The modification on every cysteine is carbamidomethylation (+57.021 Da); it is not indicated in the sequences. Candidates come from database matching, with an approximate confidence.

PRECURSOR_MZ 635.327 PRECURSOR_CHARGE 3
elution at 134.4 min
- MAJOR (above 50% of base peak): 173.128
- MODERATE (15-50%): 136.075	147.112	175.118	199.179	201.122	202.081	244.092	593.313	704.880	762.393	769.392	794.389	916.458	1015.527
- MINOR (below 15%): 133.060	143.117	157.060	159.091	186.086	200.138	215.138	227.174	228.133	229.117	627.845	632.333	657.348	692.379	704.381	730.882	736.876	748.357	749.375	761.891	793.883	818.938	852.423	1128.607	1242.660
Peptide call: SIDQFANLVFHQTVER
Chance of being right: 0.99
Not ruled out: none close
Modified residues: none; Formula: C85H130N24O26; Monoisotopic mass: 1902.9588 Da; Bonds covered: 10 of 15; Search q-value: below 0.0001; Organism: Sparus aurata; Measured neutral mass: 1902.959 Da; Stretches of unproven order: S1-I2, D3-Q4, Q12-E15
Annotated peaks: 175.118 is y1 | 632.333 is y5 | 769.392 is y6 | 916.458 is y7 | 1015.527 is y8 | 1128.607 is y9 | 1242.660 is y10 | 657.348 is y11^2 | 730.882 is y12^2 | 852.423 is y14^2 | 201.122 is b2 | 173.128 is a2 | 186.086 is internal AN | 200.138 is internal NL-CO | 228.133 is internal NL | 229.117 is internal ID | 244.092 is internal DQ

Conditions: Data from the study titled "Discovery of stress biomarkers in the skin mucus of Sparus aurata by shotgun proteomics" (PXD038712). Organism(s): Sparus aurata. Sample conditions: material: skin mucus; treatment: hypoxia. Digestion protease: trypsin. Note that the instrument was Q Exactive.